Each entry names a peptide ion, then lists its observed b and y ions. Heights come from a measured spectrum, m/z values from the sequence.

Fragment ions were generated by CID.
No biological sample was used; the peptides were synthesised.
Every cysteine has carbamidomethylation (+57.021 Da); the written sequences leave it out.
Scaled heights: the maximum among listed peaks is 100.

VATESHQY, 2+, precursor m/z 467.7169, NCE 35
171.113 : 27.0 (b2)
182.081 : 5.0 (y1)
272.160 : 7.0 (b3)
310.140 : 5.0 (y2)
377.180 : 9.0 (b7(2+))
382.664 : 47.0 (y6(2+))
401.203 : 14.0 (b4)
418.183 : 2.0 (y7(2+))
447.199 : 5.0 (y3)
488.235 : 1.0 (b5)
534.231 : 25.0 (y4)
625.294 : 4.0 (b6)
663.273 : 15.0 (y5)
753.353 : 7.0 (b7)
764.321 : 100.0 (y6)
835.358 : 11.0 (y7)

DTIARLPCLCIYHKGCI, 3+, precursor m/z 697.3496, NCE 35
217.082 : 4.3 (b2)
279.156 : 1.1 (b5(2+))
292.133 : 3.2 (y2)
307.658 : 5.3 (y5(2+))
330.166 : 3.2 (b3)
349.154 : 2.1 (y3)
384.224 : 3.2 (b7(2+))
389.189 : 8.5 (y6(2+))
401.203 : 3.2 (b4)
445.731 : 4.3 (y7(2+))
464.239 : 12.8 (b8(2+))
477.249 : 26.6 (y4)
520.781 : 19.2 (b9(2+))
525.747 : 9.6 (y8(2+))
557.304 : 17.0 (b5)
582.289 : 22.3 (y9(2+))
600.797 : 27.7 (b10(2+))
614.308 : 44.7 (y5)
657.339 : 18.1 (b11(2+))
662.304 : 10.6 (y10(2+))
670.388 : 42.5 (b6)
710.830 : 12.8 (y11(2+))
738.871 : 5.3 (b12(2+))
767.441 : 14.9 (b7)
777.371 : 73.4 (y6)
807.400 : 19.2 (b13(2+))
845.423 : 24.5 (y13(2+))
871.447 : 35.1 (b14(2+))
880.941 : 100.0 (y14(2+))
890.455 : 37.2 (y7)
899.958 : 9.6 (b15(2+))
927.472 : 23.4 (b8)
937.484 : 68.1 (y15(2+))
979.974 : 9.6 (b16(2+))
988.007 : 2.1 (y16(2+))
1040.556 : 20.2 (b9)
1050.486 : 25.5 (y8)
1163.570 : 10.6 (y9)
1200.586 : 11.7 (b10)
1313.670 : 7.4 (b11)
1323.601 : 2.1 (y10)
1476.734 : 4.3 (b12)

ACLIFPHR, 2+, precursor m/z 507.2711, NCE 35
175.119 : 7.0 (y1)
232.075 : 31.0 (b2)
278.653 : 1.0 (y4(2+))
312.178 : 4.0 (y2)
345.159 : 53.0 (b3)
391.737 : 11.0 (y6(2+))
409.231 : 70.0 (y3)
458.243 : 28.0 (b4)
471.753 : 13.0 (y7(2+))
556.299 : 100.0 (y4)
605.312 : 21.0 (b5)
669.383 : 93.0 (y5)
702.364 : 3.0 (b6)
782.467 : 58.0 (y6)
839.423 : 9.0 (b7)

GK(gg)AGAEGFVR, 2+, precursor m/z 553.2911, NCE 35
175.119 : 3.0 (y1)
274.187 : 5.0 (y2)
300.167 : 25.0 (b2)
314.656 : 4.0 (b6(2+))
343.167 : 1.0 (b7(2+))
371.204 : 34.0 (b3)
421.256 : 4.0 (y3)
428.225 : 4.0 (b4)
478.277 : 17.0 (y4)
499.262 : 8.0 (b5)
524.780 : 9.0 (y9(2+))
607.320 : 16.0 (y5)
628.305 : 11.0 (b6)
678.357 : 8.0 (y6)
685.326 : 2.0 (b7)
735.378 : 69.0 (y7)
806.416 : 100.0 (y8)
832.395 : 5.0 (b8)
931.463 : 8.0 (b9)

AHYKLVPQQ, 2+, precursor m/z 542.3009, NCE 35
209.103 : 12.0 (b2)
250.634 : 2.0 (b4(2+))
372.167 : 70.0 (b3)
469.266 : 15.0 (b8(2+))
471.256 : 9.0 (y4)
500.262 : 4.0 (b4)
506.782 : 14.0 (y8(2+))
584.340 : 2.0 (y5)
613.346 : 7.0 (b5)
712.414 : 100.0 (b6)
809.467 : 2.0 (b7)
875.499 : 34.0 (y7)
937.525 : 14.0 (b8)

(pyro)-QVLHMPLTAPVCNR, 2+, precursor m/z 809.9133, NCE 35
449.193 : 1.0 (y3)
461.251 : 44.0 (b4)
579.792 : 1.0 (y10(2+))
592.291 : 28.0 (b5)
645.314 : 16.0 (y5)
648.321 : 5.0 (y11(2+))
689.344 : 1.0 (b6)
704.863 : 2.0 (y12(2+))
716.351 : 9.0 (y6)
802.428 : 2.0 (b7)
817.398 : 5.0 (y7)
903.476 : 1.0 (b8)
930.483 : 3.0 (y8)
974.513 : 5.0 (b9)
1027.535 : 100.0 (y9)
1158.576 : 16.0 (y10)
1170.634 : 1.0 (b11)

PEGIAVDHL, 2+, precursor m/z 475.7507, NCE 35
227.103 : 35.0 (b2)
242.132 : 1.0 (y4(2+))
269.161 : 16.0 (y2)
284.124 : 13.0 (b3)
334.192 : 2.0 (y6(2+))
384.188 : 24.0 (y3)
397.208 : 28.0 (b4)
410.203 : 58.0 (b8(2+))
427.224 : 4.0 (y8(2+))
468.245 : 7.0 (b5)
483.256 : 10.0 (y4)
554.293 : 61.0 (y5)
567.314 : 15.0 (b6)
667.377 : 6.0 (y6)
682.341 : 21.0 (b7)
724.399 : 100.0 (y7)
819.400 : 5.0 (b8)
853.441 : 15.0 (y8)

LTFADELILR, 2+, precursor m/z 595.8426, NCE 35
175.119 : 5.0 (y1)
215.139 : 21.0 (b2)
288.203 : 25.0 (y2)
362.207 : 7.0 (b3)
379.724 : 1.0 (y6(2+))
401.287 : 23.0 (y3)
415.243 : 4.0 (y7(2+))
433.245 : 17.0 (b4)
488.777 : 47.0 (y8(2+))
514.371 : 15.0 (y4)
539.301 : 19.0 (y9(2+))
548.271 : 14.0 (b5)
643.414 : 14.0 (y5)
677.314 : 8.0 (b6)
758.441 : 43.0 (y6)
790.398 : 11.0 (b7)
829.478 : 39.0 (y7)
903.482 : 16.0 (b8)
976.546 : 100.0 (y8)
1016.566 : 11.0 (b9)
1077.594 : 5.0 (y9)

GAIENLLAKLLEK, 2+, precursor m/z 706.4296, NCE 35
242.150 : 9.0 (b3)
276.155 : 44.0 (y2)
371.193 : 29.0 (b4)
389.239 : 65.0 (y3)
464.315 : 2.0 (y8(2+))
485.235 : 11.0 (b5)
502.324 : 95.0 (y4)
512.313 : 2.0 (b10(2+))
521.337 : 5.0 (y9(2+))
568.856 : 1.0 (b11(2+))
585.858 : 18.0 (y10(2+))
598.320 : 22.0 (b6)
630.419 : 2.0 (y5)
633.377 : 2.0 (b12(2+))
642.400 : 26.0 (y11(2+))
677.919 : 10.0 (y12(2+))
782.441 : 6.0 (b8)
814.540 : 4.0 (y7)
910.536 : 57.0 (b9)
927.624 : 2.0 (y8)
1023.620 : 60.0 (b10)
1041.667 : 56.0 (y9)
1136.704 : 100.0 (b11)
1170.709 : 26.0 (y10)
1265.746 : 67.0 (b12)
1283.793 : 2.0 (y11)

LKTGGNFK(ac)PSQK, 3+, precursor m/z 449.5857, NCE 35
147.113 : 1.0 (y1)
230.132 : 17.0 (y4(2+))
242.186 : 10.0 (b2)
315.184 : 7.0 (y5(2+))
359.698 : 5.0 (b7(2+))
362.203 : 3.0 (y3)
388.719 : 13.0 (y6(2+))
459.256 : 100.0 (y4)
474.251 : 1.0 (y8(2+))
502.762 : 1.0 (y9(2+))
536.793 : 1.0 (b10(2+))
553.285 : 24.0 (y10(2+))
571.320 : 5.0 (b6)
600.822 : 2.0 (b11(2+))
617.333 : 8.0 (y11(2+))
629.362 : 13.0 (y5)
718.388 : 5.0 (b7)
776.430 : 1.0 (y6)
888.494 : 6.0 (b8)

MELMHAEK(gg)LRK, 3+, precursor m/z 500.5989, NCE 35
261.090 : 10.0 (b2)
329.722 : 3.0 (y4(2+))
374.174 : 3.0 (b3)
416.298 : 1.0 (y3)
429.761 : 4.0 (y6(2+))
563.811 : 12.0 (y8(2+))
620.353 : 100.0 (y9(2+))
677.342 : 1.0 (b10(2+))
684.874 : 59.0 (y10(2+))
787.478 : 1.0 (y5)
858.516 : 1.0 (y6)

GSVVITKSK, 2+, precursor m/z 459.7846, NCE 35
147.113 : 8.0 (y1)
232.147 : 3.0 (y4(2+))
234.145 : 14.0 (y2)
244.129 : 23.0 (b3)
288.689 : 4.0 (y5(2+))
338.224 : 8.0 (y6(2+))
343.198 : 23.0 (b4)
362.240 : 12.0 (y3)
386.732 : 4.0 (b8(2+))
387.758 : 39.0 (y7(2+))
431.274 : 32.0 (y8(2+))
463.287 : 8.0 (y4)
557.329 : 6.0 (b6)
576.372 : 100.0 (y5)
675.440 : 90.0 (y6)
685.424 : 19.0 (b7)
772.456 : 9.0 (b8)
774.508 : 7.0 (y7)

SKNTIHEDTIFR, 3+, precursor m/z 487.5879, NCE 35
216.134 : 8.0 (b2)
322.187 : 5.0 (y2)
330.177 : 2.0 (b3)
341.188 : 10.0 (b6(2+))
405.709 : 7.0 (b7(2+))
435.271 : 3.0 (y3)
459.227 : 23.0 (y7(2+))
463.222 : 6.0 (b8(2+))
515.769 : 7.0 (y8(2+))
536.319 : 9.0 (y4)
544.309 : 4.0 (b5)
566.293 : 11.0 (y9(2+))
570.288 : 1.0 (b10(2+))
623.315 : 100.0 (y10(2+))
651.346 : 12.0 (y5)
681.368 : 3.0 (b6)
687.362 : 1.0 (y11(2+))
780.389 : 16.0 (y6)
917.448 : 7.0 (y7)